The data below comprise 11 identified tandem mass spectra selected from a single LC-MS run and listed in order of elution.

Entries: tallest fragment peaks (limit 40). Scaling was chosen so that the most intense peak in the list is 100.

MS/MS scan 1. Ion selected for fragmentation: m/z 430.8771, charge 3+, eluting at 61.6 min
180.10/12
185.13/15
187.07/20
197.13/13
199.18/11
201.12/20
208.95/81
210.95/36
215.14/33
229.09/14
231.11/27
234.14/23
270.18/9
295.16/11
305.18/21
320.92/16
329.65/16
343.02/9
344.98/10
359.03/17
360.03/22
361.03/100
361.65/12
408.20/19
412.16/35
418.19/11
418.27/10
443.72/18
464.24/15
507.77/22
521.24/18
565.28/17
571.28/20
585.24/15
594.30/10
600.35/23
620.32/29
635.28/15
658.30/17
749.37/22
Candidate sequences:
1. GEIGVLHGSM(ox)M(ox)K (prob. 90%)
Calculated monoisotopic mass: 1289.6108 Da; Bond coverage: 4 of 11; Protein's organism: Chlorobaculum tepidum
Annotation:
187.07 → b2
521.24 → y5-CH4SO
658.30 → y6-CH4SO
329.65 → y6-CH4SO++
585.24 → y5
361.65 → y6++
418.19 → y7++

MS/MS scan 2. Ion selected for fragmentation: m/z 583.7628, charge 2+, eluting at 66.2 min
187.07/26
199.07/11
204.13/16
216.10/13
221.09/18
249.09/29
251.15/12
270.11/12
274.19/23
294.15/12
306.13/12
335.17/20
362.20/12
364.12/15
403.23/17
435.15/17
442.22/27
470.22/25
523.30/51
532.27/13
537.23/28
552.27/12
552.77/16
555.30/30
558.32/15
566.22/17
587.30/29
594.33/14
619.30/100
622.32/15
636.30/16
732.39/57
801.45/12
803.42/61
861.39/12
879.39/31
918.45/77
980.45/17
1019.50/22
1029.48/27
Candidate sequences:
1. WTNEVSDMGK (prob. 90%)
Calculated monoisotopic mass: 1165.5074 Da; Bond coverage: 5 of 9; Protein's organism: Chlorobaculum tepidum
Annotation:
879.39 → y8
537.23 → y5
335.17 → y3
636.30 → y6
204.13 → y2
Likely also present: M(ox)TDALSEEVR/2 at m/z 583.77, with b2 249.09, y2 274.19, b3 364.12, y3 403.23, b4 435.15, y4 532.27, y5 619.30, y6 732.39, y7 803.42, y8 918.45, y9 1019.50

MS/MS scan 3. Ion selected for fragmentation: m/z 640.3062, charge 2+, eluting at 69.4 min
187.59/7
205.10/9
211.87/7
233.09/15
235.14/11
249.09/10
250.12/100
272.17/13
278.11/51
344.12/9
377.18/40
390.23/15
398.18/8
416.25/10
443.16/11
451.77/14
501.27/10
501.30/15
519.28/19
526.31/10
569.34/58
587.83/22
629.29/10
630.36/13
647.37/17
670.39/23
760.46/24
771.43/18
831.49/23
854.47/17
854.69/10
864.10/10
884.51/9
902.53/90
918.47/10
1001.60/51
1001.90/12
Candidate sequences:
1. MTEM(ox)TTPLSPR (prob. 99%)
Calculated monoisotopic mass: 1278.5948 Da; Bond coverage: 6 of 10; Protein's organism: Chlorobaculum tepidum
Annotation:
569.34 → y5
670.39 → y6
771.43 → y7
854.47 → y8-CH4SO
233.09 → b2
272.17 → y2
918.47 → y8
205.10 → a2
344.12 → b3-H2O
Likely also present: NYVAAIKESGVK/2 at m/z 639.86, with b2 278.11, b3 377.18, y4 390.23, y5 519.28, y6 647.37, y7 760.46, y8 831.49, y9 902.53, y10 1001.60

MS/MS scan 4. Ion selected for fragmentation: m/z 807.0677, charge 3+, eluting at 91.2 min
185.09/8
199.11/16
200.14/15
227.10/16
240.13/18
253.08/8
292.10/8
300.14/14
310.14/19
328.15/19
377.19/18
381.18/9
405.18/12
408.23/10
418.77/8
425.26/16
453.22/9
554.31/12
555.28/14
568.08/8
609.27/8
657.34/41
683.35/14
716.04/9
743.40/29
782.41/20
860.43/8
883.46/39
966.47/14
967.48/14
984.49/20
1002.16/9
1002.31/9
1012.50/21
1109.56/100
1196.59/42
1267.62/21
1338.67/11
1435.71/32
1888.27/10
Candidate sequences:
1. ASAKPMAPETPAASPETVEEHIR (prob. 99%)
Calculated monoisotopic mass: 2418.1849 Da; Bond coverage: 12 of 22; Protein's organism: Chlorobaculum tepidum
Annotation:
1109.56 → y9
1196.59 → y10
657.34 → b7
883.46 → y7
1435.71 → y13
1012.50 → y8
1267.62 → y11
984.49 → b10
782.41 → y6
328.15 → internal PET
310.14 → internal PET-H2O
240.13 → internal PAA
425.26 → y3
227.10 → internal PE
199.11 → internal TP
200.14 → internal AK
683.35 → y5
300.14 → internal PMA
555.28 → y9++
966.47 → b10-H2O
554.31 → y4
1338.67 → y12
408.23 → y3-NH3
185.09 → internal SP

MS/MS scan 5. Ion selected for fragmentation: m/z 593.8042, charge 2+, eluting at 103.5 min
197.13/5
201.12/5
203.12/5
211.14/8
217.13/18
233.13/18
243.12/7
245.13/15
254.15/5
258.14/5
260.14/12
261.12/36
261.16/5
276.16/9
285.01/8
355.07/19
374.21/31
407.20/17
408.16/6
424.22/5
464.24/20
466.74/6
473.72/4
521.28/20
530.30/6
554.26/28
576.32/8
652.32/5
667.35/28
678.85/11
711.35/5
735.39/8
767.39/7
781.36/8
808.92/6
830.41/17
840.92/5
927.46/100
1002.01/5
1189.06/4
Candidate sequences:
1. MKPYIFMEK (prob. 99%)
Calculated monoisotopic mass: 1185.5926 Da; Bond coverage: 6 of 8; Protein's organism: Chlorobaculum tepidum
Annotation:
927.46 → y7
261.12 → internal PY
374.21 → internal PYI
554.26 → y4
667.35 → y5
521.28 → internal PYIF
464.24 → y7++
233.13 → internal PY-CO
407.20 → y3
830.41 → y6
260.14 → b2
276.16 → y2
781.36 → internal PYIFME
243.12 → b2-NH3
408.16 → internal FME
424.22 → internal YIF
652.32 → internal PYIFM
258.14 → y2-H2O
261.16 → internal IF

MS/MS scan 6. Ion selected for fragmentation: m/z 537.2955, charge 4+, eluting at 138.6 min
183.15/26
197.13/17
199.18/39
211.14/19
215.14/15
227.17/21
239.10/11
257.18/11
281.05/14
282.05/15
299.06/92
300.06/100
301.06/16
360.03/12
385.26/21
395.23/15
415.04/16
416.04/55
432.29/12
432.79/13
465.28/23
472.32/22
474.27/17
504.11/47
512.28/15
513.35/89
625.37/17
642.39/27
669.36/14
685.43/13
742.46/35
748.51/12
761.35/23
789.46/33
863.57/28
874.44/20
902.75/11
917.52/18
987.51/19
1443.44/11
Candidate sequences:
1. LLDM(ox)QKEILEQFEPIRK (prob. 90%)
Calculated monoisotopic mass: 2145.1504 Da; Bond coverage: 7 of 16; Protein's organism: Chlorobaculum tepidum
Annotation:
513.35 → y4
199.18 → a2
789.46 → y6
642.39 → y5
227.17 → b2
874.44 → b7
987.51 → b8
917.52 → y7
625.37 → y5-NH3
257.18 → y4++

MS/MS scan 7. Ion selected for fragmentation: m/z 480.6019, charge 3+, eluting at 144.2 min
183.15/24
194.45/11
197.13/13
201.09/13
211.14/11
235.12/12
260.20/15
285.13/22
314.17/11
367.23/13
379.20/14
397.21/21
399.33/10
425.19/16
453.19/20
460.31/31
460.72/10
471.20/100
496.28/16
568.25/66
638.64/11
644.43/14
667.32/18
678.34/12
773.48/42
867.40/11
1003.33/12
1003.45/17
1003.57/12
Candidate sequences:
1. HFADPVEAITVLK (prob. 99%)
Calculated monoisotopic mass: 1438.7820 Da; Bond coverage: 8 of 12; Protein's organism: Chlorobaculum tepidum
Annotation:
471.20 → b4
568.25 → b5
773.48 → y7
460.31 → y4
285.13 → b2
397.21 → internal PVEA
453.19 → b4-H2O
667.32 → b6
425.19 → b8-H2O++
260.20 → y2
644.43 → y6
197.13 → internal PV
201.09 → internal EA
314.17 → internal EAI
867.40 → b8

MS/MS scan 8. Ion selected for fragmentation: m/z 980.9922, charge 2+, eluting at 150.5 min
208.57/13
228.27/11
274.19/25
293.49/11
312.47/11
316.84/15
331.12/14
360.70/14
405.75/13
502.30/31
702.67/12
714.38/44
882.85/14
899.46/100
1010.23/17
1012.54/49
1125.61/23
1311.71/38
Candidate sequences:
1. ATNESFWLIGQPDVEVR (prob. 90%)
Calculated monoisotopic mass: 1959.9690 Da; Bond coverage: 7 of 16; Protein's organism: Chlorobaculum tepidum
Annotation:
899.46 → y8
1012.54 → y9
714.38 → y6
1311.71 → y11
502.30 → y4
274.19 → y2
1125.61 → y10
331.12 → internal NES

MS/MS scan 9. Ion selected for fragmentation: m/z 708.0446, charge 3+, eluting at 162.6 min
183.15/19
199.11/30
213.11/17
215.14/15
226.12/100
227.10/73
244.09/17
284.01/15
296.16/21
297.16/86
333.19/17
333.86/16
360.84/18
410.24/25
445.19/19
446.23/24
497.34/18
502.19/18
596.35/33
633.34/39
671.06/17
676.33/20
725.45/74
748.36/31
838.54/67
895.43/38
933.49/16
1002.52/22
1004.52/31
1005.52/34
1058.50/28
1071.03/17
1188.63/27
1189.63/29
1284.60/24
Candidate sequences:
1. LGVKVDIIPEYFDGPNFAK (prob. 90%)
Calculated monoisotopic mass: 2121.1146 Da; Bond coverage: 7 of 18; Protein's organism: Chlorobaculum tepidum
Annotation:
725.45 → b7
838.54 → b8
633.34 → y6
895.43 → y8
748.36 → y7
1058.50 → y9
1284.60 → y11
497.34 → b5

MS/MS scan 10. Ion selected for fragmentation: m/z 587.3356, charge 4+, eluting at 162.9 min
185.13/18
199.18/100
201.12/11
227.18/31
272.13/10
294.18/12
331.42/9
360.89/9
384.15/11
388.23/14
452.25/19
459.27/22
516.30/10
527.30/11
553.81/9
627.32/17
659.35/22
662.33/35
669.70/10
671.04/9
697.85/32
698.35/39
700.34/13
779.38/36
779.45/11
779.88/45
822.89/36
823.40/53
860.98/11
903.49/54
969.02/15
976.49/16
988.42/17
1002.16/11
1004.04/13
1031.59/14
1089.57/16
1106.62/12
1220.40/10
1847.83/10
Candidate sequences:
1. IILANTYHLYLKPGNDILFK (prob. 90%)
Calculated monoisotopic mass: 2345.3147 Da; Bond coverage: 7 of 19; Protein's organism: Chlorobaculum tepidum
Annotation:
199.18 → a2
903.49 → y8
227.18 → b2
452.25 → y8++
1031.59 → y9
1004.04 → y17++
294.18 → y2
384.15 → internal PGND
527.30 → internal HLYL
779.45 → y13++
860.98 → y14++
516.30 → y9++
669.70 → y17+++

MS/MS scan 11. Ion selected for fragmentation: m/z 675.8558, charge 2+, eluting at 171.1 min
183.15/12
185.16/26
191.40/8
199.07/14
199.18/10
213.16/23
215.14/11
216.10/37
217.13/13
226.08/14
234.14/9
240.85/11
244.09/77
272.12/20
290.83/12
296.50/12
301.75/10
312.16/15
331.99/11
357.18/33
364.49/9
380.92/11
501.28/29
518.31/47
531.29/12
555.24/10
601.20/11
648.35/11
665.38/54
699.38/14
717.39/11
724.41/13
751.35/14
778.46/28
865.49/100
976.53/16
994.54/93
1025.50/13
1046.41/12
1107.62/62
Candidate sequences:
1. NELESLFPFVR (prob. 99%)
Calculated monoisotopic mass: 1349.6980 Da; Bond coverage: 6 of 10; Protein's organism: Chlorobaculum tepidum
Annotation:
865.49 → y7
994.54 → y8
244.09 → b2
1107.62 → y9
665.38 → y5
518.31 → y4
216.10 → a2
357.18 → b3
501.28 → y4-NH3
778.46 → y6
976.53 → y8-H2O
226.08 → b2-H2O
648.35 → y5-NH3
555.24 → b5-H2O

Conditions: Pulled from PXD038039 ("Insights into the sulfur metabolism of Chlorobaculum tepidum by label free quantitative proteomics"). Sample source (organism): Chlorobaculum tepidum TLS. Recorded for this sample: material: whole cell lysate; time: 40 hours post incubation. Protease for the digest: trypsin. Ion dissociation was performed by HCD.